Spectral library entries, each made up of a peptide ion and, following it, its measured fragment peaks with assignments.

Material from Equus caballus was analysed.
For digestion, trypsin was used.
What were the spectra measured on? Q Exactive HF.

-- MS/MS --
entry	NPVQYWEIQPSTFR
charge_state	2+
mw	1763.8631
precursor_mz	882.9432
130.066 , 13
130.087 , 8
136.076 , 100 (imm(Y))
159.092 , 29 (imm(W))
175.087 , 8
175.120 , 7 (y1+)
186.124 , 9
199.108 , 23
204.135 , 31
212.103 , 12 (b2+)
227.103 , 47
233.129 , 7
235.108 , 82
244.166 , 11
252.135 , 12
263.103 , 24
293.161 , 11 (b3-H2O+)
294.146 , 19 (b3-NH3+)
311.172 , 19 (b3+)
324.156 , 16
325.188 , 10 (internal PVQ)
340.188 , 10
412.221 , 7
422.203 , 8 (b4-NH3+)
430.231 , 51
437.240 , 11
455.215 , 16
552.268 , 21
607.320 , 21 (y5+)
656.327 , 29
735.385 , 9 (y6+)
780.380 , 13
848.464 , 15 (y7+)
977.508 , 15 (y8+)
1124.504 , 8
1163.587 , 28 (y9+)
1326.652 , 23 (y10+)
1437.683 , 9 (y11-NH3+)
1438.653 , 8
1454.714 , 15 (y11+)
Assignment confidence: very strong, 99%

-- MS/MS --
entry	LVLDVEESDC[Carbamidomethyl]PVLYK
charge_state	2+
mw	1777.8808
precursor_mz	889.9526
136.076 , 34 (imm(Y))
138.055 , 7
147.113 , 15 (y1+)
169.134 , 8
170.660 , 8
175.120 , 10
178.054 , 10
183.113 , 8
185.166 , 100 (a2+)
187.108 , 11 (internal DV-CO)
196.715 , 56
199.181 , 15
201.124 , 12 (internal LD-CO)
213.160 , 85 (b2+)
215.104 , 8 (internal DV)
227.177 , 15
229.119 , 32 (internal LD)
260.125 , 9
283.144 , 7
303.759 , 38
310.177 , 8 (y2+)
310.213 , 10 (internal PVL)
328.188 , 47 (internal VLD)
330.188 , 8
344.148 , 7 (internal DVE)
352.048 , 8
357.160 , 9 (internal C[Carbamidomethyl]PV)
399.263 , 8
423.262 , 24 (y3+)
441.271 , 15 (b4+)
487.206 , 7
619.381 , 32 (y5+)
779.414 , 14 (y6+)
837.815 , 7
907.851 , 7
936.062 , 7
976.516 , 10
1101.446 , 8
1239.558 , 26 (y10+)
1338.643 , 8
Assignment confidence: very strong, 98%

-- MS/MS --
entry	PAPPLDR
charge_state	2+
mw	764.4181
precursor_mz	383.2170
130.087 , 1
136.076 , 6
141.103 , 60 (a2+)
147.113 , 1
158.093 , 3 (y1-NH3+)
169.098 , 30 (b2+)
175.120 , 50 (y1+)
183.150 , 7 (internal PL-CO)
195.114 , 3 (internal PP)
211.145 , 5 (internal PL)
212.103 , 1
230.114 , 1
235.145 , 1
250.646 , 13 (y4++)
255.146 , 1
273.119 , 4 (y2-NH3+)
290.146 , 5 (y2+)
299.172 , 22 (y5++)
303.760 , 6
308.197 , 3 (internal PPL)
326.172 , 4 (internal PLD)
343.198 , 2
344.183 , 2
386.206 , 1 (y3-NH3+)
403.230 , 11 (y3+)
423.224 , 9 (internal PPLD)
440.251 , 5
441.236 , 4
482.274 , 2 (y4-H2O+)
483.256 , 8 (y4-NH3+)
500.284 , 100 (y4+)
519.295 , 1
537.306 , 6
579.325 , 7 (y5-H2O+)
580.314 , 4 (y5-NH3+)
597.337 , 57 (y5+)
668.374 , 17 (y6+)
Assignment confidence: very strong, 99%